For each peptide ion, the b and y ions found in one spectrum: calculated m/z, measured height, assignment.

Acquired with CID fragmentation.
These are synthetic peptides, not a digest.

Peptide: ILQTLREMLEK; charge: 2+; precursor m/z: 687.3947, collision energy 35
(1260.698,1) [y10];(1227.677,98) [b10];(1147.614,25) [y9];(1098.634,77) [b9];(1019.555,37) [y8];
(985.550,39) [b8];(918.508,21) [y7];(854.509,43) [b7];(805.424,24) [y6];(725.467,17) [b6];
(649.323,26) [y5];(630.853,94) [y10 2+];(614.342,26) [b10 2+];(574.311,100) [y9 2+];(569.366,6) [b5];
(520.280,42) [y4];(510.281,8) [y8 2+];(493.279,13) [b8 2+];(456.282,13) [b4];(427.758,11) [b7 2+];
(403.215,6) [y6 2+];(389.239,19) [y3];(363.237,3) [b6 2+];(355.234,10) [b3];(325.165,3) [y5 2+];
(276.155,14) [y2];(227.175,11) [b2]

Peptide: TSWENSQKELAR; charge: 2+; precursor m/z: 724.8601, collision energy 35
(1274.601,6) [b11];(1260.633,7) [y10];(1203.564,4) [b10];(1090.480,8) [b9];(1074.554,29) [y9];
(961.437,5) [b8];(945.511,51) [y8];(833.342,6) [b7];(831.468,41) [y7];(744.436,12) [y6];
(705.284,3) [b6];(674.336,21) [y11 2+];(637.804,3) [b11 2+];(630.820,100) [y10 2+];(618.252,4) [b5];
(616.378,20) [y5];(602.286,7) [b10 2+];(545.744,2) [b9 2+];(537.781,12) [y9 2+];(504.209,9) [b4];
(488.283,26) [y4];(481.222,9) [b8 2+];(473.259,10) [y8 2+];(416.238,3) [y7 2+];(375.166,3) [b3];
(359.240,16) [y3];(246.156,5) [y2]

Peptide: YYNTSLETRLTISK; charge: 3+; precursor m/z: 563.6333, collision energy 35
(1342.664,1) [b11];(1241.616,1) [b10];(1147.668,1) [y10];(1128.532,1) [b9];(1060.636,1) [y9];
(972.431,1) [b8];(947.552,1) [y8];(871.383,1) [b7];(818.509,1) [y7];(771.894,1) [b13 2+];
(763.415,15) [y13 2+];(742.341,1) [b6];(728.378,1) [b12 2+];(717.462,1) [y6];(681.883,100) [y12 2+];
(671.836,1) [b11 2+];(629.257,1) [b5];(624.862,13) [y11 2+];(621.312,1) [b10 2+];(574.338,7) [y10 2+];
(542.225,2) [b4];(530.822,4) [y9 2+];(474.280,1) [y8 2+];(448.277,1) [y4];(441.177,2) [b3];
(409.758,4) [y7 2+];(359.235,1) [y6 2+];(347.229,1) [y3];(327.134,9) [b2];(234.145,1) [y2];
(224.642,1) [y4 2+];(174.118,1) [y3 2+]